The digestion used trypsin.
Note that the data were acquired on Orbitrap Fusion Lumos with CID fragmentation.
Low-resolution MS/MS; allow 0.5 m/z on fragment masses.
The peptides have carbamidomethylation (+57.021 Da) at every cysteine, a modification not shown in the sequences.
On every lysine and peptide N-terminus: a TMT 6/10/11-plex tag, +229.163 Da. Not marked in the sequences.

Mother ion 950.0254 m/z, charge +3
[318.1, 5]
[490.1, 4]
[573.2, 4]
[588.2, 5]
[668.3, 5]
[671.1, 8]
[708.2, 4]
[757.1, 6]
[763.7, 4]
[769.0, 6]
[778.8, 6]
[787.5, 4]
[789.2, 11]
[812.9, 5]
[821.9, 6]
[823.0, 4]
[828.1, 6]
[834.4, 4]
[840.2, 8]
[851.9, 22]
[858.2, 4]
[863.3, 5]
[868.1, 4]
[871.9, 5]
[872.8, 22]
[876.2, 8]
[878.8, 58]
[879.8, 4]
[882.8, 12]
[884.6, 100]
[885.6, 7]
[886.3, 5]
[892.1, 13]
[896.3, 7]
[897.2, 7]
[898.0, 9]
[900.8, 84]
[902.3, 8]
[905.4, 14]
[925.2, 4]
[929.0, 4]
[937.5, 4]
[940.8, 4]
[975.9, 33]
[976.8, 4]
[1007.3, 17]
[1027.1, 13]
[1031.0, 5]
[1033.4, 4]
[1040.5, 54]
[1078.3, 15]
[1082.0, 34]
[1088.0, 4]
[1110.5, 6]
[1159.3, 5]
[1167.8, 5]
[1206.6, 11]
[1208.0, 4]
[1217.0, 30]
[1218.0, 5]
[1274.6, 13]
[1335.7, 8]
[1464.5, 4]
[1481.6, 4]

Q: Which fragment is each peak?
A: {"y3-H3PO4": 318.1, "y5-H3PO4": 490.1, "y5": 588.2, "b10++": 668.3, "y6-H3PO4": 671.1, "y10-H3PO4++": 708.2, "y10++": 757.1, "y6": 769.0, "b5": 789.2, "y11++": 821.9, "b6-H2O": 858.2, "y13-H3PO4++": 872.8, "b6": 876.2, "y7": 898.0, "b13++": 975.9, "b7": 1007.3, "y8": 1027.1, "b14++": 1040.5, "b8": 1078.3, "b15-H3PO4++": 1082.0, "y16++": 1088.0, "b16-H3PO4++": 1110.5, "b16++": 1159.3, "b17-H3PO4++": 1167.8, "b9": 1206.6, "b17++": 1217.0, "b18++": 1274.6, "b11": 1464.5}

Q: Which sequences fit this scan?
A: EEGEDSMAQEEKEET(+79.97)GDDS(+79.97)D (confident, 99%)

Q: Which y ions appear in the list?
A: y5, y6, y7, y8, y10, y11 and y16.

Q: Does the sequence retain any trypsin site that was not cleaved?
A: The peptide has 1, after K12.

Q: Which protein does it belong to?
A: WD repeat-containing protein 55 (WDR55, Q9H6Y2), residues 364 to 383.